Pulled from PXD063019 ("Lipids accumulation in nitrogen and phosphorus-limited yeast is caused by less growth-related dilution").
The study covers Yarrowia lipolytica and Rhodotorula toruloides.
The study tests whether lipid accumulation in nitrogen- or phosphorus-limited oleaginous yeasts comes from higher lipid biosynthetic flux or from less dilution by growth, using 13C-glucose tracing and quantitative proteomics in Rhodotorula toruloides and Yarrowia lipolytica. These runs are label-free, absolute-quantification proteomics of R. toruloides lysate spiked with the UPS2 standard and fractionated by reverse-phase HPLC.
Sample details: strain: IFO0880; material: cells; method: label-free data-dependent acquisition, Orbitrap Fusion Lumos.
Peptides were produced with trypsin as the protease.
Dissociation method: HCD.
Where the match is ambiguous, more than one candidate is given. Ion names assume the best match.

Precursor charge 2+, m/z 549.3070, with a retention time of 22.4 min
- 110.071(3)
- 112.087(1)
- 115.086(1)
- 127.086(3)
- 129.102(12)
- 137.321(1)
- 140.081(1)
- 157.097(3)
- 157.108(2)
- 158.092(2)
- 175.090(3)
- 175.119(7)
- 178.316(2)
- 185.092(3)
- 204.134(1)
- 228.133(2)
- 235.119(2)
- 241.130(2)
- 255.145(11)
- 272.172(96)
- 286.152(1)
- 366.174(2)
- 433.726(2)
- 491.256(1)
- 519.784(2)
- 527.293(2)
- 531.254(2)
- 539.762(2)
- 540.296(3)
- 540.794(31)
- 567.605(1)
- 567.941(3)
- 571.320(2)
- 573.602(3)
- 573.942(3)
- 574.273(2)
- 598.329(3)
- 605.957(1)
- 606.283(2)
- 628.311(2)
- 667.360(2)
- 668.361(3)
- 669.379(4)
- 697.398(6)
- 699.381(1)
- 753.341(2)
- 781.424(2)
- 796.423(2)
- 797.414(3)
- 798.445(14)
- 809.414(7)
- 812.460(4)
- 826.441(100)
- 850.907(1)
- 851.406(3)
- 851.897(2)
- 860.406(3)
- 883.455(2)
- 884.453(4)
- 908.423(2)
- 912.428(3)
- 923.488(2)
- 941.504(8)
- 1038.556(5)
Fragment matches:
m/z 175.12: y1 +R
m/z 272.17: y2 +P
m/z 571.32: y5 +AVE
m/z 699.38: y6 +Q
m/z 812.46: y7 +L
m/z 941.50: y8 +E
m/z 286.15: b2 +RE
m/z 527.29: b4 +LQ
m/z 598.33: b5 +A
m/z 697.40: b6 +V
m/z 826.44: b7 +E
m/z 923.49: b8 +P
m/z 157.11: y1-H2O
m/z 158.09: y1-NH3
m/z 255.15: y2-NH3
m/z 809.41: b7-NH3
m/z 798.45: a7
m/z 540.30: precursor-H2O²⁺
m/z 540.79: precursor-NH3²⁺
m/z 112.09: immonium R-NH3
Best candidate: RELQAVEPR
Posterior probability: 99%
Runners-up: n/a
Modified residues: none
Precursor neutral mass: 1096.599 Da